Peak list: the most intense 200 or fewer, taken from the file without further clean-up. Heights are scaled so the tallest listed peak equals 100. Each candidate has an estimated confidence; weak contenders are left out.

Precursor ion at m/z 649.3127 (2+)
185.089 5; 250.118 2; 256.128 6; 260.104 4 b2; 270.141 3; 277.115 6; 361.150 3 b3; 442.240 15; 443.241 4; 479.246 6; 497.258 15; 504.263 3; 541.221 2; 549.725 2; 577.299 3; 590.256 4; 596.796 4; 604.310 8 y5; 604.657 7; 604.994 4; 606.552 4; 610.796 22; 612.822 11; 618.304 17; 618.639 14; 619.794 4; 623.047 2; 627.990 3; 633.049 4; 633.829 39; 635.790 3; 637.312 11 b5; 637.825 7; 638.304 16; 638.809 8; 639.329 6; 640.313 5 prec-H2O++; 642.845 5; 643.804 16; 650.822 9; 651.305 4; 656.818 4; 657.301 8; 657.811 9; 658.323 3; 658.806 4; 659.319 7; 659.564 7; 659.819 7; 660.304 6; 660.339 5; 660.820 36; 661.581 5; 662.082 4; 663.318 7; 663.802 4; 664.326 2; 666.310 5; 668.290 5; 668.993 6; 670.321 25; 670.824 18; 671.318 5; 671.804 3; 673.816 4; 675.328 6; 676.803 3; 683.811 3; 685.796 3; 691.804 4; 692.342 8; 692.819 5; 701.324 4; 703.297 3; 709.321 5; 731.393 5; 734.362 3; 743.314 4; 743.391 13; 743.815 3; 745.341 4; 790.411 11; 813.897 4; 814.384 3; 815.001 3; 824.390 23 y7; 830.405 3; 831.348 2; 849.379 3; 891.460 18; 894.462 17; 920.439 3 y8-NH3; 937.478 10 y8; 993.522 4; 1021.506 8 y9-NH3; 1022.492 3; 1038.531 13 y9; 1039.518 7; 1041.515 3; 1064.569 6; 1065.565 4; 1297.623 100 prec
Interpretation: VC[Carbamidomethyl]TLYGSNLDR (fairly high)
Chemical formula: C54H88N16O19S | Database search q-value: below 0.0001 | Neutral mass: 1296.611 Da

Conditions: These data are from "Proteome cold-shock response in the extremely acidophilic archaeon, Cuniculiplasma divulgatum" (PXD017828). The specimen is from Cuniculiplasma divulgatum. The sample: strain: S5 (JCM 30642T); material: cells; medium: modified DSMZ medium 88. Proteins were proteolysed with trypsin.